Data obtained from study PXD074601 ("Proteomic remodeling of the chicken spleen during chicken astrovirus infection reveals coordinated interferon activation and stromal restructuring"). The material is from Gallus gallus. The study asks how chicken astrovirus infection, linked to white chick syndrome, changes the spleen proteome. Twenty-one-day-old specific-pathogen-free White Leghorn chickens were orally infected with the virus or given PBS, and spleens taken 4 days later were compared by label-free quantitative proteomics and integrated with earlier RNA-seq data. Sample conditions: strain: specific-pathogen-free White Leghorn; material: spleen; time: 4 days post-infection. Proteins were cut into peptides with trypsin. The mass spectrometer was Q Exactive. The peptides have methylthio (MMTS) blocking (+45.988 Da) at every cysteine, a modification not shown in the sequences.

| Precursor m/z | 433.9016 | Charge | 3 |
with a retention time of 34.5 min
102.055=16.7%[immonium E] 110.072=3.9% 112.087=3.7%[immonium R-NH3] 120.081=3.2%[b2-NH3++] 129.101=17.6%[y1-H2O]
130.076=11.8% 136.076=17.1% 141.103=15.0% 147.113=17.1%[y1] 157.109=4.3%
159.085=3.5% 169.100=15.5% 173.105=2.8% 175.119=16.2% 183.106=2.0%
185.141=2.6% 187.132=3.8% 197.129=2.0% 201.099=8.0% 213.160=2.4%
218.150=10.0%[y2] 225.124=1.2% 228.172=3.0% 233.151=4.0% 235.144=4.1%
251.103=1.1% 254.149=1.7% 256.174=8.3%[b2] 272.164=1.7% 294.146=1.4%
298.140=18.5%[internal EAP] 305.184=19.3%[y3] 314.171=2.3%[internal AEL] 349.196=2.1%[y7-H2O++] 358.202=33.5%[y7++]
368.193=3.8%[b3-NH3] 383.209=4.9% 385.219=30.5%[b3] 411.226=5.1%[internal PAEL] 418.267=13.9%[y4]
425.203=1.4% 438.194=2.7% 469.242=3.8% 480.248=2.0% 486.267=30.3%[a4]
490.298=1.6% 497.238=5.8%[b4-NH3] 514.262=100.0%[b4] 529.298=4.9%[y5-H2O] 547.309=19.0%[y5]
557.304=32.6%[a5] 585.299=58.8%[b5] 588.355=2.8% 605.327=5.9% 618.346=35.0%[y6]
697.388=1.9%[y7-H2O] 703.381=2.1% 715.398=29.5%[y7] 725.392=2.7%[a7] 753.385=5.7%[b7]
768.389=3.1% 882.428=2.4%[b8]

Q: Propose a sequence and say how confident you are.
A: {"RVEEAPAELSAK": "99%"}